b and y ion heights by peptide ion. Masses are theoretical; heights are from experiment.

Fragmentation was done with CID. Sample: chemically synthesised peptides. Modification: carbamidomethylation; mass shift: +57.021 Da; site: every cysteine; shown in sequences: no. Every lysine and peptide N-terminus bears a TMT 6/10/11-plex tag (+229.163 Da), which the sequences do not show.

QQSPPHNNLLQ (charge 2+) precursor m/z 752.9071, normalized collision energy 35
(358.229,30) b1
(452.746,50) b6++
(486.287,60) b2
(487.287,20) y4
(509.767,100) b7++
(510.267,40) y9++
(566.788,480) b8++
(573.319,250) b3
(574.296,40) y10++
(601.330,90) y5
(623.331,839) b9++
(670.372,60) b4
(679.873,999) b10++
(738.389,30) y6
(835.442,20) y7
(904.484,120) b6
(932.495,150) y8
(1018.527,60) b7
(1019.527,90) y9
(1132.570,20) b8
(1245.654,10) b9
(1358.738,10) b10

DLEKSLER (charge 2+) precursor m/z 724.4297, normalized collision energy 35
(345.197,100) b1
(417.246,10) y3
(431.271,100) y5++
(458.281,40) b2
(472.794,20) b4++
(495.793,20) y6++
(504.278,30) y4
(516.310,20) b5++
(552.335,999) y7++
(572.853,50) b6++
(587.324,140) b3
(637.374,150) b7++
(861.536,130) y5
(944.582,30) b4
(990.578,20) y6
(1031.614,10) b5
(1103.662,80) y7
(1144.698,20) b6
(1273.740,190) b7

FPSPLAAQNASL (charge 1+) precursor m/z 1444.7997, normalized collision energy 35
(474.291,20) b2
(532.273,10) y5
(561.323,210) b3
(603.310,30) y6
(674.347,20) y7
(771.460,490) b5
(842.497,689) b6
(884.484,300) y9
(913.534,549) b7
(971.516,10) y10
(1041.593,569) b8
(1068.568,969) y11
(1155.636,759) b9
(1226.673,999) b10
(1313.705,709) b11

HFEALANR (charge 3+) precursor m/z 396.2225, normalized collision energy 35
(175.119,40) y1
(184.118,27) b1++
(237.145,122) y4++
(257.652,230) b2++
(272.664,54) y5++
(289.162,162) y2
(322.174,972) b3++
(357.692,904) b4++
(360.199,972) y3
(367.229,878) b1
(410.719,162) y7++
(414.234,230) b5++
(449.753,67) b6++
(473.283,580) y4
(514.298,175) b2
(544.320,999) y5
(643.340,95) b3
(673.363,108) y6
(714.377,189) b4

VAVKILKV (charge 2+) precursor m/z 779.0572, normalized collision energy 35
(329.239,120) b1
(400.276,120) b2
(428.805,30) b4++
(475.344,140) y2
(485.347,130) b5++
(499.344,70) b3
(529.889,50) y5++
(541.889,50) b6++
(579.423,40) y6++
(588.428,130) y3
(614.941,320) y7++
(701.512,260) y4
(720.518,999) b7++
(856.602,140) b4
(969.686,130) b5
(1058.770,150) y5
(1082.770,140) b6
(1157.839,70) y6
(1228.876,220) y7

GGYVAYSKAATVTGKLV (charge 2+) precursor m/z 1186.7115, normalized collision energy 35
(507.276,100) b3
(544.847,20) y9++
(588.428,20) y3
(606.345,140) b4
(642.871,70) b8++
(645.450,100) y4
(677.382,150) b5
(678.390,60) b9++
(713.908,30) b10++
(723.476,70) y10++
(746.497,180) y5
(764.432,70) b11++
(766.992,30) y11++
(813.966,90) b12++
(840.445,230) b6
(845.566,90) y6
(848.524,70) y12++
(864.490,20) b13++
(884.043,150) y13++
(893.001,30) b14++
(927.477,120) b7
(933.577,40) y14++
(946.613,220) y7
(1015.109,90) y15++
(1017.651,160) y8
(1043.619,70) y16++
(1071.630,999) b15++
(1088.688,300) y9
(1128.172,899) b16++
(1284.735,170) b8
(1355.772,110) b9
(1426.809,150) b10
(1445.946,60) y10
(1527.857,90) b11
(1532.978,150) y11
(1626.926,130) b12
(1696.041,90) y12
(1727.973,60) b13
(1767.078,70) y13
(1784.995,50) b14
(1866.146,30) y14

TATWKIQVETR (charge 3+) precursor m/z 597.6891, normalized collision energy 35
(175.119,20) y1
(276.167,240) y2
(331.218,20) b1
(402.255,20) b2
(503.303,30) b3
(504.278,20) y4
(523.824,120) b5++
(551.843,20) y7++
(580.366,100) b6++
(632.336,10) y5
(644.882,240) y8++
(689.382,10) b4
(693.929,180) b8++
(695.406,40) y9++
(730.925,60) y10++
(745.420,50) y6
(758.450,999) b9++
(808.974,100) b10++

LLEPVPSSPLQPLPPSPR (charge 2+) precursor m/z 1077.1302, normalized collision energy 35
(343.254,170) b1
(456.257,270) y4
(553.309,180) y5
(585.381,729) b3
(666.393,10) y6
(682.434,160) b4
(686.883,30) y13++
(763.446,180) y7
(781.502,420) b5
(878.555,30) b6
(891.505,30) y8
(906.007,20) y17++
(965.587,40) b7
(1004.589,10) y9
(1052.619,60) b8
(1101.641,140) y10
(1188.674,50) y11
(1262.756,30) b10
(1275.706,30) y12
(1372.758,839) y13
(1390.814,100) b11
(1471.827,40) y14
(1568.880,999) y15
(1600.951,130) b13
(1698.004,150) b14
(1811.006,120) y17
(1882.089,10) b16

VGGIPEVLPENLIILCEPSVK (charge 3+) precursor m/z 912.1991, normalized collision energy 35
(329.239,10) b1
(376.276,200) y1
(443.282,10) b3
(474.755,30) y6++
(475.344,50) y2
(531.297,30) y7++
(556.366,130) b4
(562.376,20) y3
(587.839,30) y8++
(644.381,20) y9++
(659.429,999) y4
(788.472,330) y5
(822.466,10) y12++
(870.992,70) y13++
(881.529,130) b7
(927.534,10) y14++
(948.502,509) y6
(977.068,10) y15++
(994.613,430) b8
(1061.586,190) y7
(1174.670,110) y8
(1175.169,50) y19++
(1220.709,10) b10
(1287.754,30) y9
(1334.752,10) b11
(1447.836,40) b12
(1560.920,90) b13
(1674.004,80) b14
(1787.088,50) b15

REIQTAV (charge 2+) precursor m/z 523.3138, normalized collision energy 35
(189.123,30) y2
(290.171,20) y3
(378.732,200) b4++
(386.271,70) b1
(418.230,20) y4
(429.256,470) b5++
(464.774,999) b6++
(515.314,300) b2
(628.398,50) b3
(660.356,10) y6
(756.457,110) b4
(857.504,40) b5
(928.541,40) b6